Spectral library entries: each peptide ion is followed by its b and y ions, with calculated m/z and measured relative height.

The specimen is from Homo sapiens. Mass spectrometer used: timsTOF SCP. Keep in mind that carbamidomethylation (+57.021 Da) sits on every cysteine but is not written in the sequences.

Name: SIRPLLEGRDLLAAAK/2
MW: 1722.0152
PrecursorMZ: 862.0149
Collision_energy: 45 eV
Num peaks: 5
586.392 100 y6
680.445 84 b6
701.419 40 y7
809.488 14 b7
1635.990 13 y15

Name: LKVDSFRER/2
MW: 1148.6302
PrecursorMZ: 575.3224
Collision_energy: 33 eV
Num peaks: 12
242.186 59 b2
304.162 71 y2
341.255 49 b3
456.282 100 b4
543.314 8 b5
607.331 81 y4
694.363 84 y5
809.390 65 y6
846.483 82 b7
908.458 50 y7
975.526 38 b8
1036.553 47 y8

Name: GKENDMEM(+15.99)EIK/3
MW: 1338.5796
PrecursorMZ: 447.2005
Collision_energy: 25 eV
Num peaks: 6
389.239 64 y3
429.209 36 b4
536.275 100 y4
544.236 59 b5
665.317 68 y5
804.319 54 b7

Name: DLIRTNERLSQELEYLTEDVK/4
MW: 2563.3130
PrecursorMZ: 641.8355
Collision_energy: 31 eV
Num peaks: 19
246.181 44 y2
352.695 55 y6^2
434.227 59 y7^2
490.251 58 y4
591.298 63 y5
599.831 59 b10^2
663.860 59 b11^2
704.383 100 y6
728.381 71 b12^2
784.923 64 b13^2
849.444 28 b14^2
867.446 57 y7
930.976 49 b15^2
987.518 32 b16^2
996.488 28 y8
998.538 16 b8
1160.077 63 b19^2
1225.150 5 y20^2
1238.615 5 y10

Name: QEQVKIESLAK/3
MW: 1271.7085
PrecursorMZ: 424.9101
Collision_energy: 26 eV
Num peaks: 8
258.108 66 b2
331.234 60 y3
394.747 72 y7^2
418.266 76 y4
508.311 90 y9^2
547.309 99 y5
660.393 100 y6
887.556 46 y8

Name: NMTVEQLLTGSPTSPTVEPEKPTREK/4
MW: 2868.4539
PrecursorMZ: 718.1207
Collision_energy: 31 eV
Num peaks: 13
246.091 65 b2
347.138 54 b3
446.207 55 b4
533.304 82 y4
703.308 34 b6
705.883 74 y12^2
749.399 50 y13^2
816.392 45 b7
848.449 100 y15^2
891.965 62 y16^2
929.476 21 b8
971.000 81 y18^2
1027.542 42 y19^2

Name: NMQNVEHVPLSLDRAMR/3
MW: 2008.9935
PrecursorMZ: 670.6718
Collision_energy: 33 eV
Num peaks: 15
374.149 53 b3
488.192 27 b4
529.792 100 y9^2
533.298 69 y4
579.327 81 y10^2
587.261 55 b5
625.303 35 b11^2
647.856 69 y11^2
712.377 73 y12^2
761.409 27 y6
761.912 70 y13^2
818.933 21 y14^2
853.362 27 b7
882.962 73 y15^2
952.431 59 b8

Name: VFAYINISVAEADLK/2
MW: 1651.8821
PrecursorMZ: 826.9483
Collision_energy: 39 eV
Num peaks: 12
318.181 100 b3
446.261 58 y4
481.245 21 b4
575.304 47 y5
594.329 40 b5
646.341 52 y6
821.456 56 b7
832.441 53 y8
908.488 19 b8
945.525 42 y9
1059.568 60 y10
1172.652 71 y11

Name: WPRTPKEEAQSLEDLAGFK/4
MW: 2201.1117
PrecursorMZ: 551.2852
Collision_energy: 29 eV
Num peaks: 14
351.203 16 y3
422.240 32 y4
440.240 19 b3
535.324 28 y5
548.283 51 b9^2
612.312 100 b10^2
650.351 46 y6
655.828 26 b11^2
712.370 29 b12^2
779.393 25 y7
834.405 47 b14^2
892.477 17 y8
895.478 3 b7
1095.558 22 b9

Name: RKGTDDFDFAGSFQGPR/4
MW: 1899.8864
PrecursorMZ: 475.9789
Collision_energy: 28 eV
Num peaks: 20
272.172 51 y2
329.193 100 y3
410.701 51 b7^2
443.272 29 b4
457.252 57 y4
468.215 58 b8^2
541.749 38 b9^2
558.299 24 b5
577.267 30 b10^2
604.320 17 y5
605.778 34 b11^2
672.304 16 y12^2
673.326 41 b6
691.352 23 y6
722.828 3 b13^2
748.374 64 y7
820.395 23 b7
935.422 28 b8
1082.490 21 b9
1153.527 27 b10

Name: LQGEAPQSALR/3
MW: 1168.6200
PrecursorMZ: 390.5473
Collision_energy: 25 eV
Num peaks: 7
288.203 58 y2
299.171 71 b3
359.240 48 y3
446.272 90 y4
528.775 100 y10^2
724.362 51 b7
811.394 53 b8

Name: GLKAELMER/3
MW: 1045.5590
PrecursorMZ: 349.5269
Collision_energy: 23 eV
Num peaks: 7
304.162 100 y2
339.168 59 y5^2
370.245 66 b4
435.202 50 y3
548.286 44 y4
677.329 69 y5
748.366 47 y6

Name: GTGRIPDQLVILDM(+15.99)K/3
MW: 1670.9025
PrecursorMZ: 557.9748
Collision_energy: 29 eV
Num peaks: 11
409.175 48 y3
469.756 100 b9^2
519.291 60 b10^2
522.259 34 y4
594.321 57 y10^2
635.343 82 y5
697.363 63 b7
734.412 35 y6
825.421 60 b8
847.496 37 y7
938.505 87 b9